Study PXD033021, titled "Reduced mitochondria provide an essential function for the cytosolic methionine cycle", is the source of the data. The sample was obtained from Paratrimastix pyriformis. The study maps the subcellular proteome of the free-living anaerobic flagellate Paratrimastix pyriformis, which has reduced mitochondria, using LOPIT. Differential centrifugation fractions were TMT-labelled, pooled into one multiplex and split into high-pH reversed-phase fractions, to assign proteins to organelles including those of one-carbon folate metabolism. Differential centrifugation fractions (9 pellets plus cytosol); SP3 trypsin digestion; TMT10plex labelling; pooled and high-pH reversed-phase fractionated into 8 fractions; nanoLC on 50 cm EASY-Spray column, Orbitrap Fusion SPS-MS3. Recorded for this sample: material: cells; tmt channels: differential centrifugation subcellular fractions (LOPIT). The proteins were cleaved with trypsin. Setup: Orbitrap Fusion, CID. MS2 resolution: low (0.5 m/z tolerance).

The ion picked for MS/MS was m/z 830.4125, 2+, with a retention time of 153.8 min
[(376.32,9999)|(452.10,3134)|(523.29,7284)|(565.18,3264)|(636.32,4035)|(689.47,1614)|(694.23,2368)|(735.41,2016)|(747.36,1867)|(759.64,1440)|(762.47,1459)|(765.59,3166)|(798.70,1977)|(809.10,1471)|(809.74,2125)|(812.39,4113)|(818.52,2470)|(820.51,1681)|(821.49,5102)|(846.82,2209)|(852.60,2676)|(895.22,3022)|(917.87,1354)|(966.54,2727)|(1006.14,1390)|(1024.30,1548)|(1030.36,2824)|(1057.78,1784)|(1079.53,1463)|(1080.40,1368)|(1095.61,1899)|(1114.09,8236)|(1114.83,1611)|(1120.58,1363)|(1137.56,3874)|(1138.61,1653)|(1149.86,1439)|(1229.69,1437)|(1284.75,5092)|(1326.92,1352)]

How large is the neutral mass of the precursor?
1658.810 Da, i.e. (m/z − 1.00728) × 2.

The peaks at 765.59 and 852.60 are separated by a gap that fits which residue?
Observed difference: 87.01. Matching residue: serine (S). Residue mass: 87.03.

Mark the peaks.
376.32 is y1 | 452.10 is b3 | 523.29 is y2 | 565.18 is b4 | 636.32 is y3 | 694.23 is b5 | 747.36 is y4-H2O | 765.59 is y4 | 821.49 is prec-H2O 2+ | 852.60 is y5 | 895.22 is b7 | 966.54 is y6 | 1024.30 is b8 | 1095.61 is y7 | 1120.58 is b9-NH3 | 1137.56 is b9 | 1138.61 is b9 isotope | 1284.75 is b10

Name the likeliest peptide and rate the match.
1. (ac)-M(ox)DFLENSELFK(tmt) (almost certain, 99%)

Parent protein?
Adhesin domain-containing protein (PAPYR_2021, A0ABQ8USE1), residues 1 to 11.

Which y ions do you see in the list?
y1, y2, y3, y4, y5, y6 and y7.